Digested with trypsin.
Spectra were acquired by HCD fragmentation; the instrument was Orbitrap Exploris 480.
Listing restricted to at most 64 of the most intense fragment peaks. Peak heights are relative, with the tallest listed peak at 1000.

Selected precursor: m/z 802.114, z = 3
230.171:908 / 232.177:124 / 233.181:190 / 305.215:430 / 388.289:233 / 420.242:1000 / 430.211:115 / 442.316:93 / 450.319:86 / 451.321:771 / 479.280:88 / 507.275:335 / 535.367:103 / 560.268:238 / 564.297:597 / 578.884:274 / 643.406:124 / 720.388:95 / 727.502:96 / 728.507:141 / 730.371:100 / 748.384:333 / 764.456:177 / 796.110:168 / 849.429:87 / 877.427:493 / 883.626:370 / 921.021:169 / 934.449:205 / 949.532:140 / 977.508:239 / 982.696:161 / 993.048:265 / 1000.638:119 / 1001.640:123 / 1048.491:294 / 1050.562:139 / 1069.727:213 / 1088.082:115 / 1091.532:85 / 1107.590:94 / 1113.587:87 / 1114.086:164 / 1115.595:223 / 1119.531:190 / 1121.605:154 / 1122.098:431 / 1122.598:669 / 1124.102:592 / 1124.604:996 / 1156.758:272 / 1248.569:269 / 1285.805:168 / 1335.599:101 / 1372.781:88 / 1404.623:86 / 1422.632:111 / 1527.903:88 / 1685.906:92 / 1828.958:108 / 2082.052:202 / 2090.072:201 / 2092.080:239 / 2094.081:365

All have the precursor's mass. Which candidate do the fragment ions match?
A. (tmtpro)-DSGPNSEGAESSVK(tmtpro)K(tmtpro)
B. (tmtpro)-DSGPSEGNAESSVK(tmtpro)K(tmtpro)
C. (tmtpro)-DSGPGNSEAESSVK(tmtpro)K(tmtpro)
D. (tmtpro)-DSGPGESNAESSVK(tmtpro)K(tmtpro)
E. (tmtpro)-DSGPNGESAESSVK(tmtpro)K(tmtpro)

B, (tmtpro)-DSGPSEGNAESSVK(tmtpro)K(tmtpro). b and y ions matched in the spectrum: 22 for A, 27 for B, 22 for C, 23 for D and 22 for E.

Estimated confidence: confident
What each peak is: tag ion at 305.215 | b1 at 420.242 | y2^2 at 442.316 | y1 at 451.321 | a2 at 479.280 | b2 at 507.275 | y4^2 at 535.367 | b3 at 564.297 | y5^2 at 578.884 | y6^2 at 643.406 | a5 at 720.388 | b5-H2O at 730.371 | b5 at 748.384 | y9^2 at 764.456 | prec-H2O^3 at 796.110 | a6 at 849.429 | b6 at 877.427 | y2 at 883.626 | y12^2 at 921.021 | b7 at 934.449 | y13^2 at 949.532 | b14^2 at 977.508 | y3 at 982.696 | y14^2 at 993.048 | b8 at 1048.491 | y4 at 1069.727 | a9 at 1091.532 | b9 at 1119.531 | y5 at 1156.758 | b10 at 1248.569 | y6 at 1285.805 | b11 at 1335.599 | b12-H2O at 1404.623 | b12 at 1422.632 | y9 at 1527.903